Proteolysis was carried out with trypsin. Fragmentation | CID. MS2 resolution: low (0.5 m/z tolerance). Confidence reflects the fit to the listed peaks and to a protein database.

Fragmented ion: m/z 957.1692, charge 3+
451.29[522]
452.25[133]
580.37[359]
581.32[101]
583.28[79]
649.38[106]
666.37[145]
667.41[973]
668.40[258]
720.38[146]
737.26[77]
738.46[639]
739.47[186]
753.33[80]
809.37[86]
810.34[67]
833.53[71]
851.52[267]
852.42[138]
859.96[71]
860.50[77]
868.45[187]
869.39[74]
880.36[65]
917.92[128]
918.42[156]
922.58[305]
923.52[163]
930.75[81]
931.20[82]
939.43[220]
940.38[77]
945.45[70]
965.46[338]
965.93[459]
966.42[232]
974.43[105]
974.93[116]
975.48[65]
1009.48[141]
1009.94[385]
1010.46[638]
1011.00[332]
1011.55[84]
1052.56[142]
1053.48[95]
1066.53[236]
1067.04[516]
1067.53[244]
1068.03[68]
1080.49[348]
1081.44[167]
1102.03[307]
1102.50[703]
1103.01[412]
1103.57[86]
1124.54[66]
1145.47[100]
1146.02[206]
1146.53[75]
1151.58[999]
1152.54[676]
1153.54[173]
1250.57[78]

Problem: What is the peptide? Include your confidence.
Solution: {"[TMTpro]-M[Oxidation]EEVAEAAPQELDTIALASEK[TMTpro]": "near certain"}

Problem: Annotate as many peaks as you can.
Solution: y1 = 451.29, y2 = 580.37, y3-H2O = 649.38, y3 = 667.41, y3 isotope = 668.40, y4 = 738.46, y4 isotope = 739.47, b11++ = 753.33, b4 = 809.37, y5-H2O = 833.53, y5 = 851.52, y5 isotope = 852.42, y13++ = 859.96, b5 = 880.36, b14++ = 918.42, y6 = 922.58, y6 isotope = 923.52, y15++ = 931.20, b15-H2O++ = 965.46, b15++ = 974.43, b6 = 1009.48, b16++ = 1010.46, a7 = 1052.56, b17++ = 1067.04, b7 = 1080.49, b7 isotope = 1081.44, b18++ = 1102.50, y19++ or b19++ = 1145.47, b8 = 1151.58, b8 isotope = 1152.54

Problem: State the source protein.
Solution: Pseudouridylate synthase RPUSD2 (RPUSD2, Q8IZ73), residues 464 to 484.